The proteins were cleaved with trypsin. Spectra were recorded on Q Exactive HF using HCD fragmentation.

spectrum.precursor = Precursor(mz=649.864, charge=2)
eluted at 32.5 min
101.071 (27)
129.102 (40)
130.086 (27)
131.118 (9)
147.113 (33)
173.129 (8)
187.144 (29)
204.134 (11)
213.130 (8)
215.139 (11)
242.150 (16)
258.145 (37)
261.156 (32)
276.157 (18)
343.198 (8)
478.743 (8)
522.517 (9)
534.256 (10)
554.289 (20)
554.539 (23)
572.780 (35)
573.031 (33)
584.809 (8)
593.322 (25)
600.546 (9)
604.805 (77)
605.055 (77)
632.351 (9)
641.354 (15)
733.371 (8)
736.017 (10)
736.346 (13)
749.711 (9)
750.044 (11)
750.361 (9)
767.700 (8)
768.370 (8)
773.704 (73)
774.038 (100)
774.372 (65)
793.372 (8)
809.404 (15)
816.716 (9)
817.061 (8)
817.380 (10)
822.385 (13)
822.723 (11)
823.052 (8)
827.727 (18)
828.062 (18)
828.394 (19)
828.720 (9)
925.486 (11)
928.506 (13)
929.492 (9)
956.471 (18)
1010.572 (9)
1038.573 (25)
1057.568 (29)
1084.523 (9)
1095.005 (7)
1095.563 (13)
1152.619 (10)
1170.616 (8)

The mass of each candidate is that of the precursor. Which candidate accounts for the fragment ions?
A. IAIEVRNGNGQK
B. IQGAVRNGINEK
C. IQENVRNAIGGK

The answer is IQENVRNAIGGK, option C. Totals of matched b and y ions: 3 for A, 6 for B and 9 for C.

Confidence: near certain, 99%
Explained peaks:
101.07	imm. Q
129.10	y1-H2O
130.09	y1-NH3
147.11	y1
204.13	y2
242.15	b2
261.16	y3
343.20	a3
584.81	y11-NH3++
593.32	y11++
641.35	precursor-NH3++
925.49	b8
1010.57	a9
1038.57	b9
1057.57	y10
1152.62	b11